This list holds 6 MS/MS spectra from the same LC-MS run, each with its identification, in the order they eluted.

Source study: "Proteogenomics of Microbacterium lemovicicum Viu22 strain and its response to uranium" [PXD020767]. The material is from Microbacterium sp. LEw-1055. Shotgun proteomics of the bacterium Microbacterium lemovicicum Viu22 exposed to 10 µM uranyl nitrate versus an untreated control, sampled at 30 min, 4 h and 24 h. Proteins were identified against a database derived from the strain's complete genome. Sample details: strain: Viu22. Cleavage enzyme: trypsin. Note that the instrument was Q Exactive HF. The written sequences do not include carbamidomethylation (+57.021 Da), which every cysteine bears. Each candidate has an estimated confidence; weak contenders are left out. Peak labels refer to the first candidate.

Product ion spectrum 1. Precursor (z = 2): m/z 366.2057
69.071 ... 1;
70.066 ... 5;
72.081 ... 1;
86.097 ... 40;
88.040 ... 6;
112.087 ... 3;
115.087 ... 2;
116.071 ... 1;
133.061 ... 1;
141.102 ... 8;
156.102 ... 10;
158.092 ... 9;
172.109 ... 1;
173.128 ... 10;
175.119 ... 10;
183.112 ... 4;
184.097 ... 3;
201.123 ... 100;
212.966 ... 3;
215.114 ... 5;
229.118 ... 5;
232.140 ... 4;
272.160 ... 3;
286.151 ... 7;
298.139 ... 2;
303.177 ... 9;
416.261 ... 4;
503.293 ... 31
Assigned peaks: 175.119 (y1 +R), 232.140 (y2 +G), 303.177 (y3 +A), 416.261 (y4 +L), 503.293 (y5 +S), 229.118 (b2 +DI), 158.092 (y1-NH3), 215.114 (y2-NH3), 286.151 (y3-NH3), 298.139 (b3-H2O), 88.040 (a1), 201.123 (a2), 272.160 (int. SLA), 86.097 (Imm-L/I), 112.087 (Imm-R-NH3)
Possible identities:
1. DISLAGR, probability 0.99
Theoretical neutral mass: 730.3974 Da | Observed mass: 730.397 Da | Residues whose order the peaks leave open: D1-I2

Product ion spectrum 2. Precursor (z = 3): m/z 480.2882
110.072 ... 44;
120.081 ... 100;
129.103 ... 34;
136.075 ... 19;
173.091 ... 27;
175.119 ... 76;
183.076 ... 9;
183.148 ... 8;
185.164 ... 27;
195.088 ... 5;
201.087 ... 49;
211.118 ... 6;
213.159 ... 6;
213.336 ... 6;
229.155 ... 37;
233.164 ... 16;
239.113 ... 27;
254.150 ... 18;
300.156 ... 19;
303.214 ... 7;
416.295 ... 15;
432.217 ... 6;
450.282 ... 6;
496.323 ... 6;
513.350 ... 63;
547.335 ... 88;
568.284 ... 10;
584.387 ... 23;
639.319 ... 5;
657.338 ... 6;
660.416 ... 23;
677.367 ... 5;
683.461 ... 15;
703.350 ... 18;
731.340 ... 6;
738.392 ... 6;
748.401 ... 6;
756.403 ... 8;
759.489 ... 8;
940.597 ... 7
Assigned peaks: 175.119 (y1 +R), 303.214 (y2 +K), 416.295 (y3 +L), 513.350 (y4 +P), 584.387 (y5 +A), 683.461 (y6 +V), 940.597 (y9 +TGV), 657.338 (b6), 756.403 (b7 +V), 496.323 (y4-NH3), 639.319 (b6-H2O), 738.392 (b7-H2O), 233.164 (a2), 211.118 (int. TH-CO), 239.113 (int. TH), 110.072 (Imm-H), 120.081 (Imm-F)
Possible identities:
1. FLTHTGVVAPLKR, probability 0.99
Theoretical neutral mass: 1437.8456 Da | Observed mass: 1437.843 Da | Residues whose order the peaks leave open: F1-H4, T5-G6

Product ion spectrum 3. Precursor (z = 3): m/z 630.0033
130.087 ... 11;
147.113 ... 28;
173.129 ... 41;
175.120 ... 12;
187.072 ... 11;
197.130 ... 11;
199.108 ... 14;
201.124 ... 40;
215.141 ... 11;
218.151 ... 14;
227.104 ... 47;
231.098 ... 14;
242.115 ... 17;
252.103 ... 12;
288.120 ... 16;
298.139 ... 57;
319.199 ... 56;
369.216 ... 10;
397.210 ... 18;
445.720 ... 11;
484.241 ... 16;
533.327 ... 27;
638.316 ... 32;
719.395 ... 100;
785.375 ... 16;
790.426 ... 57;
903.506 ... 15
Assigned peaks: 147.113 (y1 +K), 218.151 (y2 +A), 319.199 (y3 +T), 533.327 (y5 +TI), 719.395 (y7 +GE), 790.426 (y8 +A), 201.124 (b2 +LS), 130.087 (y1-NH3), 173.129 (a2), 187.072 (int. GE), 197.130 (int. TI-H2O), 199.108 (int. PE-CO), 215.141 (int. TI), 227.104 (int. PE), 231.098 (int. TE), 288.120 (int. GET), 298.139 (int. PEA), 397.210 (int. PEAV), 484.241 (int. PEAVS)
Possible identities:
1. LSPEAVSATELAGETITAK, probability 0.90
Theoretical neutral mass: 1886.9837 Da | Observed mass: 1886.988 Da | Residues whose order the peaks leave open: L1-S2, P3-L11, G13-E14, T15-I16

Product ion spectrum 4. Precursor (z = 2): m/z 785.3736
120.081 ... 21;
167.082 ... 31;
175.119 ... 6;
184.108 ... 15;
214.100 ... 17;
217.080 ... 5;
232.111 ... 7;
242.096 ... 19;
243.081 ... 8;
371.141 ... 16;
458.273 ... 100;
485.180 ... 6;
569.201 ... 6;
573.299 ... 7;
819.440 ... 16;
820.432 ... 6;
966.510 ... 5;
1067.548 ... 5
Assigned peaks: 175.119 (y1 +R), 458.273 (y4 +PVS), 573.299 (y5 +D), 819.440 (y7 +FV), 966.510 (y8 +F), 1067.548 (y9 +T), 242.096 (b2-H2O), 243.081 (b2-NH3), 371.141 (b3-NH3), 485.180 (b4-H2O), 232.111 (a2), 217.080 (int. DT), 120.081 (Imm-F)
Possible identities:
1. QMQDTFFVDPVSR, probability 0.99
Theoretical neutral mass: 1568.7293 Da | Observed mass: 1568.733 Da | Residues whose order the peaks leave open: Q1-D4, F7-V8, P10-S12

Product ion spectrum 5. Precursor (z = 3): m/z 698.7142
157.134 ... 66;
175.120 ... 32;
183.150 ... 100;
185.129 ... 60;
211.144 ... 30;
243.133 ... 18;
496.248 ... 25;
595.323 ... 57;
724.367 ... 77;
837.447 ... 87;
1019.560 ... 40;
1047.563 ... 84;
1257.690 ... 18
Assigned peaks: 175.120 (y1 +R), 496.248 (y4 +YSA), 595.323 (y5 +V), 724.367 (y6 +E), 837.447 (y7 +L), 185.129 (b2 +LA), 1047.563 (b9), 1257.690 (b11 +PI), 157.134 (a2), 1019.560 (a9), 183.150 (int. PI-CO), 211.144 (int. PI), 243.133 (int. LE)
Possible identities:
1. LAIYERETAPILEVYSAR, probability 0.90
Theoretical neutral mass: 2093.1157 Da | Observed mass: 2093.121 Da | Residues whose order the peaks leave open: L1-A2, I3-A9, P10-I11, Y15-A17

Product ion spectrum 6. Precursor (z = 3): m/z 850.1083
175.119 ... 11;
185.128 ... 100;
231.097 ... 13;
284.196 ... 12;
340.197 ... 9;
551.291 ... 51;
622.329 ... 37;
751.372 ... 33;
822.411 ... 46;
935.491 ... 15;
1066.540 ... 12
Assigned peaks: 175.119 (y1 +R), 551.291 (y5), 622.329 (y6 +A), 751.372 (y7 +E), 822.411 (y8 +A), 935.491 (y9 +L), 1066.540 (y10 +M), 185.128 (b2 +IA), 284.196 (b3 +V), 231.097 (int. ET), 340.197 (int. PNK)
Possible identities:
1. IAVPNKGSLAETATEMLAEAGYVGR, probability 0.90
Theoretical neutral mass: 2547.3003 Da | Observed mass: 2547.303 Da | Residues whose order the peaks leave open: I1-A2, P4-E15, G21-G24